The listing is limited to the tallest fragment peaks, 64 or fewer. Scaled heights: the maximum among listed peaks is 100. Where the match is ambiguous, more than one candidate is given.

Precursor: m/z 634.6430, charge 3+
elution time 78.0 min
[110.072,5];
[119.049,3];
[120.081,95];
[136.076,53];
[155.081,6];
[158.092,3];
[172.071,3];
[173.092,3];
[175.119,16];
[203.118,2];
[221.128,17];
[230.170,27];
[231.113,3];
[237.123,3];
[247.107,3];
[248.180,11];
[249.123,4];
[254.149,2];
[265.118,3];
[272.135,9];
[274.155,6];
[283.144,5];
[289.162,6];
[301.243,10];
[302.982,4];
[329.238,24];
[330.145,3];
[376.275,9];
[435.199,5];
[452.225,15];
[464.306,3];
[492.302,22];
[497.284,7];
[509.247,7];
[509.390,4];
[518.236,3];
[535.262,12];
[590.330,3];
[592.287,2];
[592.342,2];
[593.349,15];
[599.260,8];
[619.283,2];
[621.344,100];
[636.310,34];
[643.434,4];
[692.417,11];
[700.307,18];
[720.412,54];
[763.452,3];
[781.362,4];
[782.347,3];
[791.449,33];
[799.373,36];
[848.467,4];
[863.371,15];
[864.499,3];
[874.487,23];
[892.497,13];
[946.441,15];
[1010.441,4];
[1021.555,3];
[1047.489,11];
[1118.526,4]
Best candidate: (+229.16)-VYEVATFYTM(+15.99)YNR
P(correct): 0.99
Modifications: a TMT 6/10/11-plex tag on the N-terminus and oxidation on M10
Formula: C85[13C]4H129N18[15N]O25S
Explained intensity: 88%
Protein: NADH dehydrogenase [ubiquinone] flavoprotein 2, mitochondrial (NDUFV2, A0A9L0RXB1)
Species: Equus caballus
Observed mass: 1900.907 Da
Order not fixed by the main ion series: none
Fragment assignments: {"immonium F": 120.081, "immonium Y": 136.076, "int AT-H2O": 155.081, "y1-NH3": 158.092, "int AT": 173.092, "y1": 175.119, "int TF-CO": 221.128, "intact tag": 230.170, "int TF-H2O": 231.113, "int YT-CO": 237.123, "int YT-H2O": 247.107, "int TF": 249.123, "int YT": 265.118, "y2-NH3": 272.135, "y2": 289.162, "a1": 301.243, "b1": 329.238, "y3-NH3": 435.199, "y3": 452.225, "a2": 464.306, "b2": 492.302, "y4-CH4SO": 535.262, "a3": 593.349, "y4": 599.260, "b3": 621.344, "y5-CH4SO": 636.310, "a4": 692.417, "y5": 700.307, "b4": 720.412, "a5": 763.452, "b5": 791.449, "y6-CH4SO": 799.373, "y6": 863.371, "a6": 864.499, "b6-H2O": 874.487, "b6": 892.497, "y7-CH4SO": 946.441, "y7": 1010.441, "b7-H2O": 1021.555, "y8-CH4SO": 1047.489, "y9-CH4SO": 1118.526}

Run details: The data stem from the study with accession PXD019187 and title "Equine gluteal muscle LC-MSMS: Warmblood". Organism: Equus caballus. Sample details: strain: Warmblood; material: gluteus medius muscle; mixed groups: myofibrillar myopathy and control horses in one TMT10 set; extract: RIPA buffer protein extract, tryptic peptides. The proteins were cleaved with trypsin. The instrument in this experiment was Q Exactive HF.